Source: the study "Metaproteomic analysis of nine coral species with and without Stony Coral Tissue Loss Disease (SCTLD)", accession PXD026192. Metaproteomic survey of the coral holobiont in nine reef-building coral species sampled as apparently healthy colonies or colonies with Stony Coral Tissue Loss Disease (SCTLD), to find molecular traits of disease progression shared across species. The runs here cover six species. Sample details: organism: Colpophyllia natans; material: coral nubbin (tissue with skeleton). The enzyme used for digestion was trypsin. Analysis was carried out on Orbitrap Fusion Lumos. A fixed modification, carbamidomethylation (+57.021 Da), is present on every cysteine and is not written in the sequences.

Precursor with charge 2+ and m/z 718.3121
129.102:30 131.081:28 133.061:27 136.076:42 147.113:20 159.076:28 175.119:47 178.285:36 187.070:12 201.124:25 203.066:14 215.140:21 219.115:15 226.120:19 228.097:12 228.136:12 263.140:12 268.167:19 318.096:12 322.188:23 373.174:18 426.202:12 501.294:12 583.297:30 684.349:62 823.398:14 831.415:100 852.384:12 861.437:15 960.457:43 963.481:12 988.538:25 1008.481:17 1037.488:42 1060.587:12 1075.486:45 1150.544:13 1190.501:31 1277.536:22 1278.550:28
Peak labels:
175.119  y1 +R
322.188  y2 +F
583.297  y4 +NF
684.349  y5 +T
831.415  y6 +F
960.457  y7 +E
1075.486  y8 +D
1190.501  y9 +D
1277.536  y10 +S
159.076  b2 +AS
228.097  b3-H2O
131.081  a2
203.066  internal SD
318.096  internal SDD
1278.550  y10 iso1
Sequence: ASSDDEFTNFFR (0.99)
Molecular formula: C63H86N16O23 | Bond coverage: 9 of 11 | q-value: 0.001 | Precursor neutral mass: 1434.610 Da | Residues the ladder does not order: A1-S2, N9-F10